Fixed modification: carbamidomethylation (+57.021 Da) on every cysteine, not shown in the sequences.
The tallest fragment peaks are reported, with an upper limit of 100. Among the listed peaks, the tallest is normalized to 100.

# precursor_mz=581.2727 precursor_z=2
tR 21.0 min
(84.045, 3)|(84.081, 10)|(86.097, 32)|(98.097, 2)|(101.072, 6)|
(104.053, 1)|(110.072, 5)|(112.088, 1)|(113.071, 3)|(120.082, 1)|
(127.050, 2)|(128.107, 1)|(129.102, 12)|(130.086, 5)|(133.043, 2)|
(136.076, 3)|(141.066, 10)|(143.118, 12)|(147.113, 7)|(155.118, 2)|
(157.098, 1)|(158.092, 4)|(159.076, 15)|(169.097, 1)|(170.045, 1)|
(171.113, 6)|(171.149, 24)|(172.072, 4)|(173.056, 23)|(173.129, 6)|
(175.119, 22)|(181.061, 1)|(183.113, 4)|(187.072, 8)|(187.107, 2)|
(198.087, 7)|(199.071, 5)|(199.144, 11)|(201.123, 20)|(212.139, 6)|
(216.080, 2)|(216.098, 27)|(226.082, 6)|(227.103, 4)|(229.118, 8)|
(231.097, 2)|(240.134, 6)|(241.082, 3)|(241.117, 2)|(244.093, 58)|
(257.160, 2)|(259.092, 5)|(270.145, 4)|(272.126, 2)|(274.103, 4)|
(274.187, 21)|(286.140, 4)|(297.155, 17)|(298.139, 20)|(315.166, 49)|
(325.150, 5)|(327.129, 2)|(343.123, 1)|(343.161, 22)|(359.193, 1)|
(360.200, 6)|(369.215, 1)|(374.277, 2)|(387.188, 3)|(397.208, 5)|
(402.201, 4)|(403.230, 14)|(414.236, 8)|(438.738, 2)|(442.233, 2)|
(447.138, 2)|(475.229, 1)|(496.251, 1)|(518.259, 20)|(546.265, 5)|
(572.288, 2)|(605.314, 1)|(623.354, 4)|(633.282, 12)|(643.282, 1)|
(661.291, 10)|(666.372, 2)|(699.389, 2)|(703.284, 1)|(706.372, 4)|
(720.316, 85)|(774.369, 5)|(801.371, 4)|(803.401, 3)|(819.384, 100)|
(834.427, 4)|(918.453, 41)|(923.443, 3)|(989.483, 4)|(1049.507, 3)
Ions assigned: 175.119 [y(1)]; 274.187 [y(2)]; 403.230 [y(3)]; 518.259 [y(4)]; 633.282 [y(5)]; 720.316 [y(6)]; 819.384 [y(7)]; 918.453 [y(8)]; 989.483 [y(9)]; 173.056 [b(2)]; 244.093 [b(3)]; 343.161 [b(4)]; 442.233 [b(5)]; 158.092 [y(1)-NH3]; 257.160 [y(2)-NH3]; 703.284 [y(6)-NH3]; 801.371 [y(7)-H2O]; 226.082 [b(3)-H2O]; 325.150 [b(4)-H2O]; 216.098 [a(3)]; 315.166 [a(4)]; 414.236 [a(5)]; 143.118 [internal AV-CO]; 159.076 [internal N(deam)A-CO]; 169.097 [internal VS-H2O]; 171.113 [internal AV]; 171.149 [internal VV-CO]; 187.072 [internal N(deam)A]; 187.107 [internal VS]; 199.144 [internal VV]; 201.123 [internal EV-CO]; 229.118 [internal EV]; 286.140 [internal N(deam)AV]; 447.138 [internal SDDE]; 84.045 [imm(E-H2O)]; 112.088 [imm(R-NH3)]
Top candidate: GN(deam)AVVSDDEVR 98%
PTMs: deamidation on N2
Formula: C46H76N14O21
Calculated mass: 1160.5309 Da
Mass error: -0.1 ppm
Bonds covered: 9 of 10
Source protein: Periplasmic chaperone PpiD (MXAN_2644, Q1D910)
Position in protein: 174-184
Organism: Myxococcus xanthus

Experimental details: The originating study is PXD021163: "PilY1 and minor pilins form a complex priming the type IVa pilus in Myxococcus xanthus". In terms of species, the sample is from Myxococcus xanthus DK 1622. Recorded for this sample: strain: DK1622 derivative. The protein sample was treated with trypsin for digestion. The spectra were recorded on Q Exactive.